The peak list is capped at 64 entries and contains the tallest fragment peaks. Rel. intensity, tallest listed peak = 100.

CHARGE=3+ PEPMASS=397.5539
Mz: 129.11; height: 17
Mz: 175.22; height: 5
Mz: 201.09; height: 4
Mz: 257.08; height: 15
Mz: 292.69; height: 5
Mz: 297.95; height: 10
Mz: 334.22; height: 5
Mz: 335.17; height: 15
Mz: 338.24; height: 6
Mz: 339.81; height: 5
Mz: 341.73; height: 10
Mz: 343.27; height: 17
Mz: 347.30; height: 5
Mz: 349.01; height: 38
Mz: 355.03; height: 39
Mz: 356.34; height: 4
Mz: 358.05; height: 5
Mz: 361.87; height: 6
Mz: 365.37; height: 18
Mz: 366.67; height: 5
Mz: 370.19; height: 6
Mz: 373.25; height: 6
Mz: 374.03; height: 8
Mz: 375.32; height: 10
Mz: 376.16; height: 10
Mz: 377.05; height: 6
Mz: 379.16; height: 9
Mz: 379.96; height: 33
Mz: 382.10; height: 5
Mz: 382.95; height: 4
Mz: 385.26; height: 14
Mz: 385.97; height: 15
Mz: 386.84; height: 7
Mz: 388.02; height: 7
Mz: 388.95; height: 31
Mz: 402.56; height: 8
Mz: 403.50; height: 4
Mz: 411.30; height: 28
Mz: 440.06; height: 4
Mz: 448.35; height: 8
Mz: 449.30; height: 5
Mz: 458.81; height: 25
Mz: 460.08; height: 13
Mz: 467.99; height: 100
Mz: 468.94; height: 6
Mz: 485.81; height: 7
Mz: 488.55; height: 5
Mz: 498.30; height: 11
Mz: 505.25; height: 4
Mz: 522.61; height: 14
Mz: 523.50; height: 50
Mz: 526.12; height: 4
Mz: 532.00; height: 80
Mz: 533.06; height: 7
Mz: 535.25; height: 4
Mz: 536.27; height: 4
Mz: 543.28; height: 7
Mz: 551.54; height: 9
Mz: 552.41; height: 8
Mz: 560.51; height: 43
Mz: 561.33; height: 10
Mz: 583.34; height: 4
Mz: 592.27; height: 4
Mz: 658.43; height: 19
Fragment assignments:
y1	175.22
y2	335.17
y3	448.35
y4	535.25
y5	592.27
y6^2	347.30
y7^2	411.30
y8^2	467.99
y9^2	532.00
y9^3	355.03
y10^2	560.51
y10^3	374.03
b2	129.11
b3	257.08
b4	370.19
b5	498.30
y10-H2O^2	551.54
Plausible peptides:
* AGQIKTGSLC[+57.0215]R, 99%
Theoretical neutral mass: 1189.6237 Da; Measured neutral mass: 1189.640 Da

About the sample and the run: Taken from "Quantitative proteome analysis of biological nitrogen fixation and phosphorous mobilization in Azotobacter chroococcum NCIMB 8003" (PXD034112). Recorded for this sample: organism: Azotobacter chroococcum; strain: NCIMB 8003; material: cells. The sample was digested using trypsin. Measured on Orbitrap Fusion (CID). The fragment scans are low resolution (about ±0.5 m/z).